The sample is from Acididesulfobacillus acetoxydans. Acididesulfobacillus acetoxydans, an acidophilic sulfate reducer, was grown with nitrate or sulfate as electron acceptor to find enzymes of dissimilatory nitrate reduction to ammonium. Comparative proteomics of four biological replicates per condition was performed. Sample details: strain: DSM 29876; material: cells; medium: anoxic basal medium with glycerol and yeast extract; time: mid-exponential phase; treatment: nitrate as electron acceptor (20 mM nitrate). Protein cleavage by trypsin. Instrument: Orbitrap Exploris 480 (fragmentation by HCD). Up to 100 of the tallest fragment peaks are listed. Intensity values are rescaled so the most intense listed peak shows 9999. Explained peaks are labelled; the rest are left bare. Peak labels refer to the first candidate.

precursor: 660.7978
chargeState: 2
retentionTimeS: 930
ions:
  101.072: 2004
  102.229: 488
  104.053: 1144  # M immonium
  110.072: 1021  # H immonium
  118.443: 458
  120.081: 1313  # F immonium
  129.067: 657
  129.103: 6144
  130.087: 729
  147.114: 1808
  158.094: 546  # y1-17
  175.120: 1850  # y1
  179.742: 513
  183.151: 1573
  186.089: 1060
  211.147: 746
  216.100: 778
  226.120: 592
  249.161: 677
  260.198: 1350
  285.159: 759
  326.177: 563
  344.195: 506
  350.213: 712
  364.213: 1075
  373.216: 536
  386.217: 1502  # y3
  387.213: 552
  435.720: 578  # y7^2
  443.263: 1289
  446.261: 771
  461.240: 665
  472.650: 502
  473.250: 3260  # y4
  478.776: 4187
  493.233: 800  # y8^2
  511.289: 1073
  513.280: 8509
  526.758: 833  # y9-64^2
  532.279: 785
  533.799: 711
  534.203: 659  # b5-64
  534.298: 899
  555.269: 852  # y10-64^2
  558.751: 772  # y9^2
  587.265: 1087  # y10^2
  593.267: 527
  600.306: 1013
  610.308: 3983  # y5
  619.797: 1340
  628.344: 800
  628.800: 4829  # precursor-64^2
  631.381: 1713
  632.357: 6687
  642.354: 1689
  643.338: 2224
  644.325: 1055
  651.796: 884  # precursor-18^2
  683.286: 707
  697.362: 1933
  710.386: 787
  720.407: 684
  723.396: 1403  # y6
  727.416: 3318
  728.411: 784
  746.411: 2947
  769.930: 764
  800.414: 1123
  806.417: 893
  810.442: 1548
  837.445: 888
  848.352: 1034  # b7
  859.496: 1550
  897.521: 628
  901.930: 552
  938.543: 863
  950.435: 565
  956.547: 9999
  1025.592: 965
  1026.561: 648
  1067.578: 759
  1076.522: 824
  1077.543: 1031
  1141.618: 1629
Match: FGMDM[+15.9949]IHSPNR
Confidence: 0.98
Mass error: +4.5 ppm; Explained intensity: 23%; Cleavages seen: 9 of 10; Protein: NADH-quinone oxidoreductase subunit G 2 (DEACI_0614, A0A8S0VWC8); Residues: 268-278; Taxon: Acididesulfobacillus acetoxydans; Observed mass: 1319.581 Da